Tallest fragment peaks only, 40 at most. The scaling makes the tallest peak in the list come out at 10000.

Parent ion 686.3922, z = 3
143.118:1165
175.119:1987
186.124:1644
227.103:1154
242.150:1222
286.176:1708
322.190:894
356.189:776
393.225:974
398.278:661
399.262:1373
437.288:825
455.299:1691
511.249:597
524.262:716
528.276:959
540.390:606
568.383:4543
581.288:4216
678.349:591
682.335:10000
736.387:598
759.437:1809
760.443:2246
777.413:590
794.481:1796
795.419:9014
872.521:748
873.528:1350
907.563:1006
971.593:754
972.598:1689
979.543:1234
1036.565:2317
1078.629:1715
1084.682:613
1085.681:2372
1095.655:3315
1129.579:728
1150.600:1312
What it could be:
#1 AVGKVIPELNGK(prop)LTGMAFR: 0.90
Modified residues: propionylation on K12; Monoisotopic mass: 2056.1503 Da; Matched intensity: 73%; Bond coverage: 13 of 18; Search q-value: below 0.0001
Assigned peaks:
143.118: a2
175.119: y1
186.124: internal-GK
227.103: internal-PE
242.150: internal-GK(prop)
322.190: y2
393.225: y3
398.278: internal-GKVI
399.262: internal-K(prop)LT
437.288: b5-H2O
455.299: b5
511.249: internal-PELNG
524.262: y4
540.390: a6
568.383: b6
581.288: y5
682.335: y6
736.387: y13-H2O^2
777.413: y7-H2O
794.481: b8
795.419: y7
907.563: b9
979.543: y8
1036.565: y9
1078.629: b11
1150.600: y10

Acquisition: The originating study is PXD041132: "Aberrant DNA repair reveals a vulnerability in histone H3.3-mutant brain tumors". The sample derives from Homo sapiens. Digestion enzyme: trypsin. The peptide ions were fragmented by HCD; the mass spectrometer was Q Exactive HF.